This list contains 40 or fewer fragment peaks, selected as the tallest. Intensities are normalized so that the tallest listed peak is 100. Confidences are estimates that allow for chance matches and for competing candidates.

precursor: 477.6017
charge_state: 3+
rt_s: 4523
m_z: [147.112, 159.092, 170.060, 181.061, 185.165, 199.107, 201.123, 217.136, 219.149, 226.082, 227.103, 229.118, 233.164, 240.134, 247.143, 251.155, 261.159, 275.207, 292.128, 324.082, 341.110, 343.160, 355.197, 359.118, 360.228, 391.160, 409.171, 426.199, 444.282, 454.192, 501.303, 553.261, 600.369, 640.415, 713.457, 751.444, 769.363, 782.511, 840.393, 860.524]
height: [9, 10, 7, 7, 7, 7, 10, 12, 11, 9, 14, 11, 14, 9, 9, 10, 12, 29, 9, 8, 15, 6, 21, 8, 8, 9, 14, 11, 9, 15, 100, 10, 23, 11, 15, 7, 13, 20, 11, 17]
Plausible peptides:
1) ENDLVFLVPEKK | 0.99
Molecular formula: C66H107N15O20; Precursor error: +1.1 ppm; Intensity explained: 69%; Cleavages seen: 7 of 11; Precursor neutral mass: 1429.783 Da; Order not fixed by the main ion series: E1-D3, L4-V5, P9-E10
Peak assignments: y1 (147.112), int(PE-CO) (199.107), int(DL-CO) (201.123), int(VF-CO) (219.149), b2-H2O (226.082), int(PE) (227.103), int(DL) (229.118), int(FL-CO) (233.164), int(VF) (247.143), y4++ (251.155), int(FL) (261.159), y2 (275.207), b3-H2O (341.110), int(NDL) (343.160), int(PEK) (355.197), b3 (359.118), int(LVF) (360.228), b4-H2O (454.192), y4 (501.303), b5-H2O (553.261), y5 (600.369), y6 (713.457), y7 (860.524)

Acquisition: The sample derives from Rattus norvegicus. Proteins were subjected to digestion with trypsin. MS2 spectra: HCD, acquired on Q Exactive.